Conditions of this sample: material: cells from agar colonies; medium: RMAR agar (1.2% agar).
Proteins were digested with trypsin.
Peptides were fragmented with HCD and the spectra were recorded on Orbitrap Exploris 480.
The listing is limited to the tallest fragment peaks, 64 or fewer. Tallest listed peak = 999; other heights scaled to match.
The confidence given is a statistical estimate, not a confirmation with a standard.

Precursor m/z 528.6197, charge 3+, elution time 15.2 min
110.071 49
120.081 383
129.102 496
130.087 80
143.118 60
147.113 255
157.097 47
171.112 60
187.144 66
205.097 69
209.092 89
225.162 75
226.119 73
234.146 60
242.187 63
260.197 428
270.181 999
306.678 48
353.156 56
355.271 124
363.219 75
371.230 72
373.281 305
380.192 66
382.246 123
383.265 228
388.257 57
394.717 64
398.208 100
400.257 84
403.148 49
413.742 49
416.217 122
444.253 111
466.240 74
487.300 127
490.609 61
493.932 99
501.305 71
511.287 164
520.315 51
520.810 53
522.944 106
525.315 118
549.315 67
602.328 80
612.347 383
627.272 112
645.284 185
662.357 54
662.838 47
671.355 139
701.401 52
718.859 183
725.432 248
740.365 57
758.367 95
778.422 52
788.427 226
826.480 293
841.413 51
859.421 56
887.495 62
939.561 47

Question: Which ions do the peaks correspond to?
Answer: 129.102 (y1-H2O), 260.197 (y2), 612.347 (y5), 826.480 (y7), 147.113 (y1), 725.432 (y6), 645.284 (b6), 671.355 (y12²⁺), 525.315 (y4), 627.272 (b6-H2O), 522.944 (parent-NH3³⁺), 758.367 (b7), 130.087 (y1-NH3), 363.219 (y6²⁺), 466.240 (LSHQ internal), 226.119 (b2-NH3), 371.230 (y3-NH3), 549.315 (y10²⁺), 242.187 (y2-H2O), 740.365 (b7-H2O), 388.257 (y3), 353.156 (SHQ internal), 859.421 (b8), 662.357 (y12-H2O²⁺), 520.810 (y9²⁺), 841.413 (b8-H2O), 413.742 (y7²⁺), 110.071 (Imm-H), 403.148 (DEGT internal), 306.678 (y5²⁺), 939.561 (y8)

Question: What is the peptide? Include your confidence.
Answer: NKDEGTLTLSHQIK
Confidence in the match: 99%
Other possibilities: none

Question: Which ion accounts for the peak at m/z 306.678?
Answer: The identity of the m/z 306.678 peak is y5²⁺: the last 5 residues (SHQIK), charge 2+.

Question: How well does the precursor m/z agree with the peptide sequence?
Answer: Theory gives m/z 528.6178; the error is then +3.6 ppm.